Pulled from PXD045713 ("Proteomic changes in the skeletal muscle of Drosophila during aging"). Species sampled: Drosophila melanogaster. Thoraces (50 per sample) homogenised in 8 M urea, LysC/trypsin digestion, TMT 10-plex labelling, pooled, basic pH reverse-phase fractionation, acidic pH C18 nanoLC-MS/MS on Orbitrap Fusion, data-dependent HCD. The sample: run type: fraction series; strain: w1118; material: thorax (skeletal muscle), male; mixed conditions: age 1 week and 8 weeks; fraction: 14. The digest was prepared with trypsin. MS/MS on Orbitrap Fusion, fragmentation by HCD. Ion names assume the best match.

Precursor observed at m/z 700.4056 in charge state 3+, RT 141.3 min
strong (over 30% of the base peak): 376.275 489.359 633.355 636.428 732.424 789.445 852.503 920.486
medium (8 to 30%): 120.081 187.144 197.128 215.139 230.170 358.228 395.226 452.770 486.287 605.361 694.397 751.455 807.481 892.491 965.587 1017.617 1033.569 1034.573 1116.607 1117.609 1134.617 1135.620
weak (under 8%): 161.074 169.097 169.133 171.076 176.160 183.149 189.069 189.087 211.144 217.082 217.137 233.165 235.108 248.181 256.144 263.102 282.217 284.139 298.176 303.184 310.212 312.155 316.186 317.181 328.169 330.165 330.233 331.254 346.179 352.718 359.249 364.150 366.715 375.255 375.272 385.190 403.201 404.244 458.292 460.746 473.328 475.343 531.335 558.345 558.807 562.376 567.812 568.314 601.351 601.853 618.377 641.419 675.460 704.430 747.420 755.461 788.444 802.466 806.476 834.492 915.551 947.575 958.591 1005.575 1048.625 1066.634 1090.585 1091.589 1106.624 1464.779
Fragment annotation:
376.275  y(1) +K[+229.1629]
489.359  y(2) +I
636.428  y(3) +F
751.455  y(4) +D
852.503  y(5) +T
965.587  y(6) +I
1066.634  y(7) +T
358.228  b(1) +[+229.1629]-Q
486.287  b(2) +Q
633.355  b(3) +F
732.424  b(4) +V
789.445  b(5) +G
920.486  b(6) +M
1033.569  b(7) +L
1134.617  b(8) +T
359.249  y(1)-NH3
834.492  y(5)-H2O
947.575  y(6)-H2O
1048.625  y(7)-H2O
1116.607  b(8)-H2O
330.233  a(1)
458.292  a(2)
605.361  a(3)
704.430  a(4)
892.491  a(6)
1005.575  a(7)
1106.624  a(8)
694.397  precursor-H2O(3+)
161.074  internal GM-CO
187.144  internal LT-CO
189.069  internal GM
189.087  internal TD-CO
197.128  internal LT-H2O
215.139  internal LT
217.082  internal TD
235.108  internal DF-CO
263.102  internal DF
298.176  internal TIT-H2O
312.155  internal ITD-H2O
316.186  internal TIT
328.169  internal MLT-H2O
330.165  internal ITD
346.179  internal MLT
364.150  internal TDF
403.201  internal GMLT
120.081  F immonium
230.170  tag ion
1034.573  b(7)+i
1117.609  b(8)-H2O+i
1135.620  b(8)+i
Suggested sequence: [+229.1629]-QQFVGMLTITDFIK[+229.1629] (prob. 0.99)
Elemental formula: C92[13C]8H161N19[15N]2O25S | Calculated mass: 2098.1902 Da | Cleavages seen: 13 of 13 | From protein: LD22662p (SNF4Agamma, Q9VDD2) | Location: 975-988 | Neutral mass: 2098.195 Da | Residues the ladder does not order: none